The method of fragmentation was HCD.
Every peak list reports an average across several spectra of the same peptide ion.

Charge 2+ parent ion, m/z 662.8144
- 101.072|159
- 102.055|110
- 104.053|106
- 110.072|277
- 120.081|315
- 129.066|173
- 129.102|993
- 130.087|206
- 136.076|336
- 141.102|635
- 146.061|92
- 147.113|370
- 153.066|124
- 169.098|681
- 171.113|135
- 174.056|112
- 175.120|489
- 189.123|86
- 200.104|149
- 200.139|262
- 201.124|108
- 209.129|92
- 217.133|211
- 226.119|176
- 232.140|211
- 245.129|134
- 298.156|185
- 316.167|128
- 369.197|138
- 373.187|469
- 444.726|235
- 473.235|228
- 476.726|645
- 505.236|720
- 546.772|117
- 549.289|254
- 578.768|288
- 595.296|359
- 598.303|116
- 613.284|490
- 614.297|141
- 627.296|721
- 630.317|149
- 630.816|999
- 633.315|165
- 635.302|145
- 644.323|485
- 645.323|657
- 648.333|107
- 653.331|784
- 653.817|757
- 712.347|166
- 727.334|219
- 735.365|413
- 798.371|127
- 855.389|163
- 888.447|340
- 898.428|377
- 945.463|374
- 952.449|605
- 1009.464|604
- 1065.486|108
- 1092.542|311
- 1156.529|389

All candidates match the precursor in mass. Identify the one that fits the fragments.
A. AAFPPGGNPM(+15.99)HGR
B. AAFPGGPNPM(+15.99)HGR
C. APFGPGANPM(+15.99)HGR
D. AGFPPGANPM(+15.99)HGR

It's C: APFGPGANPM(+15.99)HGR. Matched b and y ions stand at 8 for A, 8 for B, 19 for C and 14 for D.

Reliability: almost certain
Fragment annotation: {"y1": 175.12, "y2": 232.14, "y3": 369.20, "y5": 613.28, "y6": 727.33, "y7": 798.37, "y8": 855.39, "y9": 952.45, "y9^2": 476.73, "y10": 1009.46, "y10^2": 505.24, "y11": 1156.53, "y11^2": 578.77, "y12^2": 627.30, "b2": 169.10, "b3": 316.17, "b4": 373.19, "b7": 598.30, "b8": 712.35, "y5-CH4SO": 549.29, "y9-CH4SO": 888.45, "y9-CH4SO^2": 444.73, "y10-CH4SO": 945.46, "y10-CH4SO^2": 473.24, "y11-CH4SO": 1092.54, "y11-CH4SO^2": 546.77, "y12-CH4SO^2": 595.30, "b3-H2O": 298.16, "a2": 141.10, "prec-CH4SO^2": 630.82, "prec-H2O^2": 653.82, "internal GA-CO": 101.07, "internal GA": 129.07, "internal PF-CO": 217.13, "internal PGA": 226.12, "internal PF": 245.13, "imm M": 104.05, "imm H": 110.07, "imm F": 120.08, "y5 M+1": 614.30}